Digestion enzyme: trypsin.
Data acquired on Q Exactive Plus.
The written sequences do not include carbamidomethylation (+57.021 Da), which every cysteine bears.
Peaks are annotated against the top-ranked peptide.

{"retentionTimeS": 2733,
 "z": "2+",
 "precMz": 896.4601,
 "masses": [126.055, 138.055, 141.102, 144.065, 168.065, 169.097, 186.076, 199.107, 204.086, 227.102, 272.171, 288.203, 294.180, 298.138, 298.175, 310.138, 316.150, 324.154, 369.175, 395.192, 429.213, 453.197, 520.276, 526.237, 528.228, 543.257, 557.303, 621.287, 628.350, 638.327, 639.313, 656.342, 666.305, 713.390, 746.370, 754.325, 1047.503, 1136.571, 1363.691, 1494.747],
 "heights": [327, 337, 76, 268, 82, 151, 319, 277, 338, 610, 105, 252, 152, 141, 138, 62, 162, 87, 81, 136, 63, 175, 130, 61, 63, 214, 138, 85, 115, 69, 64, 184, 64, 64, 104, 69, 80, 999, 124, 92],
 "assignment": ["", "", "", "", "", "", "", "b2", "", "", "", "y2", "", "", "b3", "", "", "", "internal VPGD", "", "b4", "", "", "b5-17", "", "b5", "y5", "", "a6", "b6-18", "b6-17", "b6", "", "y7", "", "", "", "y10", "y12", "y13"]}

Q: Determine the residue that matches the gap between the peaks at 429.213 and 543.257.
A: Delta = 114.044; match: asparagine (N) (residue mass 114.043).

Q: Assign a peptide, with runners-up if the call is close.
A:
1) TPVMNIPYYGVPGDLR (very strong)

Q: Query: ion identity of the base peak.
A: m/z 1136.571, ion y10, the last 10 residues (PYYGVPGDLR), charge 1+.

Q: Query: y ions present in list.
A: y2, y5, y7, y10, y12 and y13.